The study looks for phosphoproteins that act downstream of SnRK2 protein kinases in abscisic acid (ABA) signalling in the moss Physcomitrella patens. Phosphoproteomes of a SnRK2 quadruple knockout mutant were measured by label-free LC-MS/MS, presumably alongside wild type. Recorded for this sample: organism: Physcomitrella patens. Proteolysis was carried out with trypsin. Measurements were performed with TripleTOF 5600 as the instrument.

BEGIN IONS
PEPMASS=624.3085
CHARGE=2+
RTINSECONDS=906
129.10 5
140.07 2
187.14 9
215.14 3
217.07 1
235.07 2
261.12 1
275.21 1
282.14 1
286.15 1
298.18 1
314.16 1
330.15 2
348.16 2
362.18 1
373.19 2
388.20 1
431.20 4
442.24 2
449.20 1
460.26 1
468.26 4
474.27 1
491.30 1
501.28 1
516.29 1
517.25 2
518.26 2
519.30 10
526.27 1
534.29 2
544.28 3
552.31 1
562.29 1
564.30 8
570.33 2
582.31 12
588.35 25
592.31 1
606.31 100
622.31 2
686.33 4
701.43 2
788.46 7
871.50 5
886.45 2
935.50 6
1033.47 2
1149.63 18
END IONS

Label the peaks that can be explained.
275.21 → y2
686.33 → y5
886.45 → y7
1033.47 → y8
517.25 → y8^2
215.14 → b2
362.18 → b3
449.20 → b4
562.29 → b5
129.10 → y1-18
491.30 → y4-98
588.35 → y5-98
701.43 → y6-98
788.46 → y7-98
935.50 → y8-98
468.26 → y8-98^2
298.18 → b3-64
431.20 → b4-18
544.28 → b5-18
187.14 → a2
592.31 → precursor-64^2
330.15 → int. LM(ox)S-18
348.16 → int. LM(ox)S

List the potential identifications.
TLM(ox)SIPS(ph)FKK, probability 99%

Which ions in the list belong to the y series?
y2, y5, y7 and y8.

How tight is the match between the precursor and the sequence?
The theoretical m/z is 624.3089, which gives an error of -0.7 ppm.

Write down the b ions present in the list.
b2, b3, b4 and b5.